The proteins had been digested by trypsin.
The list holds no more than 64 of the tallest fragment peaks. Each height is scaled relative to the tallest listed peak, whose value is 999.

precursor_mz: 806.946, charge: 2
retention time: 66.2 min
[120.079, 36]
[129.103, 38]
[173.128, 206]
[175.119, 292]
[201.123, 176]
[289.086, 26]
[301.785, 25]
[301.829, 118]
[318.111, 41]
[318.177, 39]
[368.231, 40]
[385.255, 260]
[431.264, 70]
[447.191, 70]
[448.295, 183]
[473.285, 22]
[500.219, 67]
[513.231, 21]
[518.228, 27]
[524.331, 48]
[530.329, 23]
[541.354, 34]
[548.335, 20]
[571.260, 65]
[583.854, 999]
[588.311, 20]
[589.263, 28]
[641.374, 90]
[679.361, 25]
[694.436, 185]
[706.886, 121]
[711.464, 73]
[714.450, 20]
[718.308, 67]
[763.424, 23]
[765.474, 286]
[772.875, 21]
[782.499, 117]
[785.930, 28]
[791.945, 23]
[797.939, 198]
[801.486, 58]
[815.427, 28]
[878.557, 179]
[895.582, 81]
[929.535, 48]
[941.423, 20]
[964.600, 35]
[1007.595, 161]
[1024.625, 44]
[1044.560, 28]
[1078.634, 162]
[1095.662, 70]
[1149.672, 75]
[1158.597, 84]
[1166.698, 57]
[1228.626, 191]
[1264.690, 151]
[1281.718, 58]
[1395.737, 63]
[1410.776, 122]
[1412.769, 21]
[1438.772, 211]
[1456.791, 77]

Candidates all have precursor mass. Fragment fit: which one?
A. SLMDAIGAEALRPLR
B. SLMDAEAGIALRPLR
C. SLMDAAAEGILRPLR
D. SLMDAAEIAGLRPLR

D = SLMDAAEIAGLRPLR. Matches (b and y ions) = 17 for A, 20 for B, 19 for C and 23 for D.

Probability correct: 99%
Annotated peaks:
  173.128 a2
  175.119 y1
  201.123 b2
  318.111 internal-MDA
  368.231 y3-17
  385.255 y3
  447.191 b4
  448.295 y8^2
  500.219 b5-18
  518.228 b5
  524.331 y4-17
  541.354 y4
  548.335 y10^2
  571.260 b6-18
  583.854 y11^2
  589.263 b6
  694.436 y6-17
  706.886 y13^2
  711.464 y6
  718.308 b7
  763.424 y14^2
  765.474 y7-17
  782.499 y7
  797.939 prec-18^2
  878.557 y8-17
  895.582 y8
  1007.595 y9-17
  1024.625 y9
  1078.634 y10-17
  1095.662 y10
  1149.672 y11-17
  1166.698 y11
  1228.626 b12
  1264.690 y12-17
  1281.718 y12
  1395.737 y13-17
  1410.776 a14
  1412.769 y13
  1438.772 b14
Likely interfering peptide: DGTGTVTAANASTLNDGASALVLGNK [z=3] - y3 318.177, y4 431.264, y5 530.329, y7 714.450, y8 801.486, y10 929.535